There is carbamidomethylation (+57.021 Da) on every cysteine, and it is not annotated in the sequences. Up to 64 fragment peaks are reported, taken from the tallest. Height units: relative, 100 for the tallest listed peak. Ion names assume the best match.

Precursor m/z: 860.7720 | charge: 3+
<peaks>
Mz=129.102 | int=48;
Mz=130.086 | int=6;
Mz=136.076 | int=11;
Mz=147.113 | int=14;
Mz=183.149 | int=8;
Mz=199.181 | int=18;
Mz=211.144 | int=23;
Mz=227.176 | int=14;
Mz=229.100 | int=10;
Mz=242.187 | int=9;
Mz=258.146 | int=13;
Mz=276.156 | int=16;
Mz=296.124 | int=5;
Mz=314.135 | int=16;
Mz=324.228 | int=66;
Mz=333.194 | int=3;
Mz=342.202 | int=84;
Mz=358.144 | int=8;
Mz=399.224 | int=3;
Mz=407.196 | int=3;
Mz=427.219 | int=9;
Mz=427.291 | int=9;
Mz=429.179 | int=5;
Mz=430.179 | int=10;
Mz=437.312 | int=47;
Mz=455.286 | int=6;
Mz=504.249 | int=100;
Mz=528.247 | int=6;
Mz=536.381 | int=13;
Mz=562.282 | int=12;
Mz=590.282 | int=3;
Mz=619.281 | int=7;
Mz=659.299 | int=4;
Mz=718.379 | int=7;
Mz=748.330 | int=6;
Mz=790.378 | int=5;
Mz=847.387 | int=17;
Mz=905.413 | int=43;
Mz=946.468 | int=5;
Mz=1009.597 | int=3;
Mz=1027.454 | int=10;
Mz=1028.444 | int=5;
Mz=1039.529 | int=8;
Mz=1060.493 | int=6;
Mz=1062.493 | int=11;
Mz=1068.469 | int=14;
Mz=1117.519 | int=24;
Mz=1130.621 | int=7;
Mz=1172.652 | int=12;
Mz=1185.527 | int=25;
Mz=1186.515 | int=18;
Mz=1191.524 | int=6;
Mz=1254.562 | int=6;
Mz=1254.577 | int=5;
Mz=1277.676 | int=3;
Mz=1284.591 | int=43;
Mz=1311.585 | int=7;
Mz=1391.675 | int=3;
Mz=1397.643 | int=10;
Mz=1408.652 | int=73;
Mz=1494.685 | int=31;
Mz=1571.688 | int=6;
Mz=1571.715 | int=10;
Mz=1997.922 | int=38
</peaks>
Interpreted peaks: 129.102 y1-H2O; 130.086 y1-NH3; 136.076 immonium Y; 147.113 y1; 199.181 a2; 227.176 b2; 229.100 internal PM; 242.187 internal LK; 258.146 y2-H2O; 276.156 y2; 296.124 internal PDT-H2O; 314.135 internal PDT; 342.202 b3; 358.144 internal PME; 407.196 y3; 427.219 internal PDTI; 427.291 a4; 455.286 b4; 504.249 y4; 590.282 internal PDTIY; 619.281 y5; 847.387 y7; 1009.597 b9; 1060.493 y9; 1117.519 y10; 1172.652 b10; 1254.577 y11; 1408.652 y13; 1571.715 y14; 1997.922 y18
Candidates, best first: {"ILDLKPDTIYPGHGNVVEDPMEK": "99%"}
Mods: none
Calculated monoisotopic mass: 2579.2941 Da
Precursor mass error: +0.0 ppm
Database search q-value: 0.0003
Taxon: Trichoplusia ni
Residues whose order the peaks leave open: P6-I9, P11-G12, N15-V16, V17-E18

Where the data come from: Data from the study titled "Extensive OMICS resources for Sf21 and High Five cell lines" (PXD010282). Species listed for the study: Spodoptera frugiperda and Trichoplusia ni. Sample details: strain: High Five; material: cells; extract: tryptic peptides, high pH reversed-phase prefractionated; method: MaxQuant Andromeda peak list, HCD FTMS. The protease used was trypsin. The software merged each recognised isotope cluster into one peak at charge 1.